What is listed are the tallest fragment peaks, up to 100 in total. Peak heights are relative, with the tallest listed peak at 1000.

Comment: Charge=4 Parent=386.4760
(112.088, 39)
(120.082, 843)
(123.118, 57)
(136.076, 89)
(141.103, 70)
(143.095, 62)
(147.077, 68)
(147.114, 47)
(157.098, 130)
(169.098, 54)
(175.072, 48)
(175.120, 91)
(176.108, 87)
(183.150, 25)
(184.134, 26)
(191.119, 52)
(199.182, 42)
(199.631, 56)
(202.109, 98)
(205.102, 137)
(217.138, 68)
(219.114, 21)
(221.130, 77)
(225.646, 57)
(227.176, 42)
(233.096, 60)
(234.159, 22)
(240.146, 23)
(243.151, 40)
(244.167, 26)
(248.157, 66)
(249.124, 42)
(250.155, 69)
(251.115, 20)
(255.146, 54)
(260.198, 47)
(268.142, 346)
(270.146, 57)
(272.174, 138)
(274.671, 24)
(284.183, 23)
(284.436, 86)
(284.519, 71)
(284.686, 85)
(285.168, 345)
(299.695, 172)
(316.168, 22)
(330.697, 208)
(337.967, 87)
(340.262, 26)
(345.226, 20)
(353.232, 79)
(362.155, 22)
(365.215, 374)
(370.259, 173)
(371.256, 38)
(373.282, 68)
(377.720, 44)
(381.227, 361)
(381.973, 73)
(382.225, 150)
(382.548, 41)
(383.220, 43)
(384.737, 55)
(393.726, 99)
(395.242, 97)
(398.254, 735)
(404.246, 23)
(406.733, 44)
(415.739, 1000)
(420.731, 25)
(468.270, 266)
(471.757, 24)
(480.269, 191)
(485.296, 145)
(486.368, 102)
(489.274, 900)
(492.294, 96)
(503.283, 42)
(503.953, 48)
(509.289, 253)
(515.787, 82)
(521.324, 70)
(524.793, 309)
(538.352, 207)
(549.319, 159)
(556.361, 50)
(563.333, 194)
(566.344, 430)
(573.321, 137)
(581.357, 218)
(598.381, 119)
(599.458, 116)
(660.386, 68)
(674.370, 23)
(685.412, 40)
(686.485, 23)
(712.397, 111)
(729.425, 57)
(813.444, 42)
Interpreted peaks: Imm-R-NH3 112.088 | Imm-F 120.082 | internal PA-CO 141.103 | internal PA 169.098 | y1 175.120 | b3-NH3++ 191.119 | b3++ 199.631 | internal TM-CO 205.102 | internal AF 219.114 | internal FT-CO 221.130 | internal TM 233.096 | y4++ 243.151 | b4++ 248.157 | internal FT 249.124 | y2-NH3 255.146 | b2-NH3 268.142 | y2 272.174 | b5-H2O++ 274.671 | b2 285.168 | y5++ 299.695 | internal PAF 316.168 | y6++ 365.215 | a3 370.259 | b3-NH3 381.227 | precursor-H2O++++ 381.973 | y10+++ 382.548 | b3 398.254 | y7-H2O++ 406.733 | y7++ 415.739 | y4-NH3 468.270 | y8-H2O++ 480.269 | y4 485.296 | y8++ 489.274 | y9-H2O++ 515.787 | y9++ 524.793 | a5 538.352 | b5-NH3 549.319 | b5 566.344 | y10++ 573.321 | y5-NH3 581.357 | y5 598.381 | y6-NH3 712.397 | y6 729.425 | y7-NH3 813.444
Proposed sequence: QRLPAFTMLGRPR [0.99]
Mods: none
Mass error: +8.8 ppm
Intensity explained: 71%
Bonds covered: 10 of 12
Protein's organism: Homo sapiens
Precursor neutral mass: 1541.875 Da

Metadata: Sampled organism(s): Homo sapiens. Protease for the digest: trypsin. Fragmentation used: HCD.